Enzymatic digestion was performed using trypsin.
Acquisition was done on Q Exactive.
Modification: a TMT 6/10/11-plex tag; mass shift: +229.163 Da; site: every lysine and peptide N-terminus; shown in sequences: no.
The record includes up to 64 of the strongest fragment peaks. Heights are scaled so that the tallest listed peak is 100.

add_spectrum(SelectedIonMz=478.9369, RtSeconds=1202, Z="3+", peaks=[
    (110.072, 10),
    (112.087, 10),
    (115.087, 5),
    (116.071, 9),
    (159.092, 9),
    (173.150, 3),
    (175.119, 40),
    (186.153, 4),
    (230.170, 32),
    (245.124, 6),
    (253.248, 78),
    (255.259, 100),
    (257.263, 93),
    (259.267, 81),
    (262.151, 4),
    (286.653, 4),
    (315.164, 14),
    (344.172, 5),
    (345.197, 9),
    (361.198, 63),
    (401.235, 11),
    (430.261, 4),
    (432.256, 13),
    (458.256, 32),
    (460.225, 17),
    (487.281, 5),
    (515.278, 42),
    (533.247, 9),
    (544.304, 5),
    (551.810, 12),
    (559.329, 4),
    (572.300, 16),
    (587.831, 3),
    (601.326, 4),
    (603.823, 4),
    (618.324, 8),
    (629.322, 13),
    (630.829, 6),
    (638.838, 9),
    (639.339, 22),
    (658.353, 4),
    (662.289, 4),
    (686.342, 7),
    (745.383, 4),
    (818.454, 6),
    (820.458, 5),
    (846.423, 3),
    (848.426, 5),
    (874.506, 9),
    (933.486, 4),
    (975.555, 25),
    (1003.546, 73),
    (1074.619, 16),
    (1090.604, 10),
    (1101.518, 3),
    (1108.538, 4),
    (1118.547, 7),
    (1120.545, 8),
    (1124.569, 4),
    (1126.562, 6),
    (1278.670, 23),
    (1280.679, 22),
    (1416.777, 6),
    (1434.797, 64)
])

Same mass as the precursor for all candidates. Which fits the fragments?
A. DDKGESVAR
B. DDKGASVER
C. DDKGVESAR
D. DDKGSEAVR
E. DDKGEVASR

Pick E, DDKGEVASR. b and y ions that find a matching peak: 8 for A, 6 for B, 8 for C, 6 for D and 10 for E.

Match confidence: 0.99
Identified fragments: 112.09 imm. R-NH3 | 175.12 y1 | 230.17 tag ion | 245.12 y2-NH3 | 262.15 y2 | 345.20 b1 | 432.26 y4 | 460.23 b2 | 551.81 b6^2 | 618.32 y6 | 874.51 b4 | 975.56 a5 | 1003.55 b5 | 1090.60 y8 | 1434.80 precursor